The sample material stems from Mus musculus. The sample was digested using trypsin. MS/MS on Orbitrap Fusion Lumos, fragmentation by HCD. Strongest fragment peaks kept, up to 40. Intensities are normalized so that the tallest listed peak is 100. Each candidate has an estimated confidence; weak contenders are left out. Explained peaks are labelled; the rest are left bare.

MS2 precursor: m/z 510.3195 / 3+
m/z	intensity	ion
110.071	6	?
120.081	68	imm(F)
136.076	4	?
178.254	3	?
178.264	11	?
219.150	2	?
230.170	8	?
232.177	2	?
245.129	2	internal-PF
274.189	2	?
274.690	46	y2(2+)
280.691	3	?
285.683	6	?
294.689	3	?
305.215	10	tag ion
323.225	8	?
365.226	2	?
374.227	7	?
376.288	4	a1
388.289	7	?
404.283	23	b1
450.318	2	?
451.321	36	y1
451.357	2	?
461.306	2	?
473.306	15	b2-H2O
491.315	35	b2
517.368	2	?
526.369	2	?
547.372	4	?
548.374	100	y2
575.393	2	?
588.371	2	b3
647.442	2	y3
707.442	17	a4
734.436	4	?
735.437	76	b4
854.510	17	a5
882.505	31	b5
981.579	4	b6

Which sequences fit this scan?
(tmtpro)-VSPFFVPK(tmtpro), 99%

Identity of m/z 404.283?
The peak at m/z 404.283 is b1: the first residue (V), charge 1+.

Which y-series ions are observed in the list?
y1, y2 and y3.